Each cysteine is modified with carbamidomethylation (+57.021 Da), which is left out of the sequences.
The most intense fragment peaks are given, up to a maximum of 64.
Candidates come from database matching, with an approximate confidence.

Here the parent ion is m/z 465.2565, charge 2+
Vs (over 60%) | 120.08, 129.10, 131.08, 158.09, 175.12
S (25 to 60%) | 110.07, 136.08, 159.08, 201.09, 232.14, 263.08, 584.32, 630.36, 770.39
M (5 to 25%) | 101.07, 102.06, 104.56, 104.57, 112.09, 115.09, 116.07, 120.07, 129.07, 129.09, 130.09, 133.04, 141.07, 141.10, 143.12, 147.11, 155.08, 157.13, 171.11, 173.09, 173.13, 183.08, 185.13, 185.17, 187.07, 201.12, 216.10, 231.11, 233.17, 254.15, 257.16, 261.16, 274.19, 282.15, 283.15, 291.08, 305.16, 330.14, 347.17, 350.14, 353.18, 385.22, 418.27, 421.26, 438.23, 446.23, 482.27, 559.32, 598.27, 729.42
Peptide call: EAVALVDGR
Certainty: 99%
Mods: none
Error: +0.7 ppm
Matched intensity: 33%
Order not fixed by the main ion series: E1-A2
Marked peaks:
ion	m/z
y1	175.12
y2	232.14
y3	347.17
y4	446.23
y5	559.32
y6	630.36
y7	729.42
b2	201.09
y1-NH3	158.09
y3-NH3	330.14
b2-H2O	183.08
b3-H2O	282.15
b4-H2O	353.18
a1	102.06
a2	173.09
R-NH3 immonium	112.09
Probable second peptide in the scan: SAGEYFVR (2+, m/z 464.73): b2 159.08, b3 216.10, y2 274.19, y3 421.26, y4 584.32, y6 770.39

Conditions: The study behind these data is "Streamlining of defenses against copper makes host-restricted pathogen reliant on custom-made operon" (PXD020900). The material is from Bordetella bronchiseptica. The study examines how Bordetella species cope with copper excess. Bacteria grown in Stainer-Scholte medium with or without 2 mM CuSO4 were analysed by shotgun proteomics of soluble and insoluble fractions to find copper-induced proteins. The sample: material: cells; medium: Stainer-Scholte medium. The digesting enzyme was trypsin. The peptides were measured on Q Exactive.